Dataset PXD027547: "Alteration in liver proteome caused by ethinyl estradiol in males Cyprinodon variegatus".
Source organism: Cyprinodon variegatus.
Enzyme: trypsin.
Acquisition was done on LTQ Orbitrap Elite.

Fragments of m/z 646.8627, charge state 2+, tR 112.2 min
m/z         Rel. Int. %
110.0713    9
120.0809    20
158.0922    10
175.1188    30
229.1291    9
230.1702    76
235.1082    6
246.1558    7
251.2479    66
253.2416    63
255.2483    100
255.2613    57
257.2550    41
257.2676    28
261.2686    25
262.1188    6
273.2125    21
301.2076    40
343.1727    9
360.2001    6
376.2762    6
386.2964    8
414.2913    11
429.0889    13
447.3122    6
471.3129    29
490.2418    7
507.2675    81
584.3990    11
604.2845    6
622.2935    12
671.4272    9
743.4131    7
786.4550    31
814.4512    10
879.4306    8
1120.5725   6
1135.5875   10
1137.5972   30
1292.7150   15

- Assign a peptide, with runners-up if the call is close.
  (+229.16)-AIGLSN(+0.98)FNAR
Reliability: firm
Could also be: none found

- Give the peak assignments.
  175.1188 (y1) | 246.1558 (y2) | 360.2001 (y3) | 507.2675 (y4) | 622.2935 (y5) | 879.4306 (y8) | 301.2076 (b1) | 414.2913 (b2) | 471.3129 (b3) | 584.3990 (b4) | 671.4272 (b5) | 786.4550 (b6) | 158.0922 (y1-NH3) | 229.1291 (y2-NH3) | 343.1727 (y3-NH3) | 490.2418 (y4-NH3) | 273.2125 (a1) | 386.2964 (a2) | 1292.7150 (p) | 120.0809 (immonium F) | 230.1702 (intact tag)